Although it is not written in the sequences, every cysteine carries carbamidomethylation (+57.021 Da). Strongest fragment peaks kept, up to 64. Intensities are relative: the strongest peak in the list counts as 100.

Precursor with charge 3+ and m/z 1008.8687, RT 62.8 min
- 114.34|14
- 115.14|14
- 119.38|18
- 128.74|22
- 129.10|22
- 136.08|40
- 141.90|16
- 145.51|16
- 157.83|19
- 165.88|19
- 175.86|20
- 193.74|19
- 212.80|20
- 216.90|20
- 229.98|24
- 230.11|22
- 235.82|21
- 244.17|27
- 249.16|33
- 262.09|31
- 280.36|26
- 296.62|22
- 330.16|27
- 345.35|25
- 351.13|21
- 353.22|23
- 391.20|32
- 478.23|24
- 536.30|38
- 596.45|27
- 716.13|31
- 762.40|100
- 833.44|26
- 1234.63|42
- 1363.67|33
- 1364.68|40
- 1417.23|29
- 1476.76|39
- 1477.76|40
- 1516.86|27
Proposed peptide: LYNM[+15.9949]TAGIIESLLLIEDASKAPELFEK
Match probability: 0.45
Could also be: LYNM[+15.9949]TAGIIESLLLLEDASKAPELFEK (prob. 0.45)
These differ only by I and L, which have the same mass.
Observed mass: 3023.584 Da
Fragment matches for the first candidate:
- 114.34|14 <n/a>
- 115.14|14 <n/a>
- 119.38|18 <n/a>
- 128.74|22 <n/a>
- 129.10|22 <y1-H2O>
- 136.08|40 <imm Y>
- 141.90|16 <n/a>
- 145.51|16 <n/a>
- 157.83|19 <n/a>
- 165.88|19 <n/a>
- 175.86|20 <n/a>
- 193.74|19 <n/a>
- 212.80|20 <n/a>
- 216.90|20 <n/a>
- 229.98|24 <n/a>
- 230.11|22 <int. TAG>
- 235.82|21 <n/a>
- 244.17|27 <n/a>
- 249.16|33 <a2>
- 262.09|31 <n/a>
- 280.36|26 <n/a>
- 296.62|22 <n/a>
- 330.16|27 <int. IES>
- 345.35|25 <n/a>
- 351.13|21 <n/a>
- 353.22|23 <n/a>
- 391.20|32 <b3>
- 478.23|24 <n/a>
- 536.30|38 <y4>
- 596.45|27 <n/a>
- 716.13|31 <n/a>
- 762.40|100 <y6>
- 833.44|26 <y7>
- 1234.63|42 <y11>
- 1363.67|33 <y12>
- 1364.68|40 <y12 isotope>
- 1417.23|29 <n/a>
- 1476.76|39 <y13>
- 1477.76|40 <y13 isotope>
- 1516.86|27 <n/a>

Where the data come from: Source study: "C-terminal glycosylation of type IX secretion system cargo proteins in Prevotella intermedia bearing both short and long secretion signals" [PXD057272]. Taxon: Prevotella intermedia ATCC 25611 = DSM 20706. Conditions of this sample: strain: ATCC 25611; medium: brain-heart infusion and tryptic soy broth with hemin, vitamin K and cysteine; time: 24 h growth. Peptides were produced with trypsin as the protease. The instrument in this experiment was Orbitrap Fusion Lumos.